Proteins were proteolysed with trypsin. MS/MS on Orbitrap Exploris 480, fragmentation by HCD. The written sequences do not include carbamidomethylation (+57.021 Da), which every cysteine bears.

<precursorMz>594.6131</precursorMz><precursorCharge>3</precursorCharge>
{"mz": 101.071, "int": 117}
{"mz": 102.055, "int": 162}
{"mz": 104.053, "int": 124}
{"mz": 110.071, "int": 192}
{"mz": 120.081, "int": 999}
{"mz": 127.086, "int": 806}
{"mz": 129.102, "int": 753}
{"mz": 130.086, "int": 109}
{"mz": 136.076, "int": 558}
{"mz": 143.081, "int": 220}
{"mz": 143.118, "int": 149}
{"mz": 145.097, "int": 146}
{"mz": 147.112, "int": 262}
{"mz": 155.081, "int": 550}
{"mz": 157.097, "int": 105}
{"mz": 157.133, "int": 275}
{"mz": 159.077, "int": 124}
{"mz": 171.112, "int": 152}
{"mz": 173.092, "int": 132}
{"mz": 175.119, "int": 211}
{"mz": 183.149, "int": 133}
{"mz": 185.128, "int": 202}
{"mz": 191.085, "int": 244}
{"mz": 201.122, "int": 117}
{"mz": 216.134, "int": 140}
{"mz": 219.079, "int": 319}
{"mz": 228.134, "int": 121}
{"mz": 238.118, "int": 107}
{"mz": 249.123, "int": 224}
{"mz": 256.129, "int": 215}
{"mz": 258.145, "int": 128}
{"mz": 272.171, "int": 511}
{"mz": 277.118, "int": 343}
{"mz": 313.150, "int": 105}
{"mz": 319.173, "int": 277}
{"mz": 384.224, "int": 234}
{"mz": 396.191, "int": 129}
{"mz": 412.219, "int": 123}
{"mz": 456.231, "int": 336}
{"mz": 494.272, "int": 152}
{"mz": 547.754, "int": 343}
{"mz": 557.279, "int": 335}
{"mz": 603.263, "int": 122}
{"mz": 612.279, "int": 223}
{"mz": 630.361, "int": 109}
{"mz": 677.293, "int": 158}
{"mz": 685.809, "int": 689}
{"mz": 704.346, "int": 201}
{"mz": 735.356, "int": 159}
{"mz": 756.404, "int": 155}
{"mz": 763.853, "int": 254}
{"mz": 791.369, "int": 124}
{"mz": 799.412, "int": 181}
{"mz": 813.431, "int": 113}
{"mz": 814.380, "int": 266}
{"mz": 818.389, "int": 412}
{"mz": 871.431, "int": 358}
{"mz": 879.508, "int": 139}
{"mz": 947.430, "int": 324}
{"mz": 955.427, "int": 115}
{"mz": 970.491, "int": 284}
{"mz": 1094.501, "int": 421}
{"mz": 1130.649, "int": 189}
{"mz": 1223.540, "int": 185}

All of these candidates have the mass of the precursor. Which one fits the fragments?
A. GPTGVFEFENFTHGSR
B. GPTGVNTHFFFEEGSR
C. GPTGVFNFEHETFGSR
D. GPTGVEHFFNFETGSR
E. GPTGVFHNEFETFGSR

GPTGVFEFENFTHGSR, option A.

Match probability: 0.99
Matched peaks:
y1: 175.119
y3: 319.173
y4: 456.231
y5: 557.279
y6: 704.346
y7: 818.389
y8: 947.430
y9: 1094.501
y9^2: 547.754
y10: 1223.540
y10^2: 612.279
y11^2: 685.809
y13^2: 763.853
y14^2: 814.380
b2: 155.081
b3: 256.129
b4: 313.150
b5: 412.219
y11-NH3^2: 677.293
b3-H2O: 238.118
a2: 127.086
a3: 228.134
a5: 384.224
int GV-CO: 129.102
int GV: 157.097
int TG: 159.077
int FT: 249.123
int TGV: 258.145
int FE: 277.118
imm. E: 102.055
imm. H: 110.071
imm. F: 120.081